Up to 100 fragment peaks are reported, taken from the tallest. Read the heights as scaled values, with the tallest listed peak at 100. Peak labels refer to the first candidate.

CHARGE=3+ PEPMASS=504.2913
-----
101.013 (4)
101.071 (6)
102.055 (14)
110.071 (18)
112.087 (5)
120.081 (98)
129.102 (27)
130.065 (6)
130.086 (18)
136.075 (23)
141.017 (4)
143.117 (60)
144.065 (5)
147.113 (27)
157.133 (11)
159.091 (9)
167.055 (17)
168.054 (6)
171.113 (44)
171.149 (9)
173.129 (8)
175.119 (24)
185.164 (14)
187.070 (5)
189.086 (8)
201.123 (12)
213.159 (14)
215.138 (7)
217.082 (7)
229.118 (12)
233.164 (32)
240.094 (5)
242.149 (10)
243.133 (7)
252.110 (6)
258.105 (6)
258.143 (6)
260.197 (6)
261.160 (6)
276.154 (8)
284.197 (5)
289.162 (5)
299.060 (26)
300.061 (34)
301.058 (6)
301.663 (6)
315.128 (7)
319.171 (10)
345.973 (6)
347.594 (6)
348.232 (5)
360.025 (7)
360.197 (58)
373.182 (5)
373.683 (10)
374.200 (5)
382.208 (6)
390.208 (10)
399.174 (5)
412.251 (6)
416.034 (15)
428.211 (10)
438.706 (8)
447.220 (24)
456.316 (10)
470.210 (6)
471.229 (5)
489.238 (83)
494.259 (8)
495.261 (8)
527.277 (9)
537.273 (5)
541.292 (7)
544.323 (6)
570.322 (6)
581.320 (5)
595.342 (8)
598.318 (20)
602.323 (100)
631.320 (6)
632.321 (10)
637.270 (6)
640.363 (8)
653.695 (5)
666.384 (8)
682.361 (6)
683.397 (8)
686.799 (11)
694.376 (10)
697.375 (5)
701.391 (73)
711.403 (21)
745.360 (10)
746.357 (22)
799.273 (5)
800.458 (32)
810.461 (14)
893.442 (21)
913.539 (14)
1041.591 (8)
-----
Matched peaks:
101.07 imm. Q
102.06 imm. E
112.09 imm. R-NH3
143.12 a2
171.11 b2
175.12 y1
242.15 GAL internal
284.20 b3
301.66 y5²⁺
315.13 EGQ internal
360.20 y3
428.21 LEGQ internal
471.23 y4-H2O
489.24 y4
527.28 b6
570.32 a7
598.32 b7
602.32 y5
701.39 y6
711.40 b8
800.46 y7
810.46 b9
913.54 y8
1041.59 y10
Suggested sequence: AVLGEGALVVLEGQR - very high, 99%
Modified residues: none | Molecular formula: C66H115N19O21 | Error: +0.4 ppm | Protein: DUF1731 domain-containing protein (AXG93_786s1230, A0A176WIY7) | Residues: 364-378 | Species: Marchantia polymorpha | Stretches of unproven order: A1-V2, G4-E5, G13-Q14

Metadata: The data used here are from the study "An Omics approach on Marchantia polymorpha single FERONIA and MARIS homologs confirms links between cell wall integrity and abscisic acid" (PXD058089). Organism of origin: Marchantia polymorpha. Sample conditions: run type: fraction series; material: thallus with rhizoids; pooled conditions: Tak-1, Tak-2, Mpfer-1, Mpmri-1; extract: strong cation exchange fractionation; fraction: SCX fraction 8. Protease: trypsin. Spectra were recorded on Q Exactive Plus using HCD fragmentation.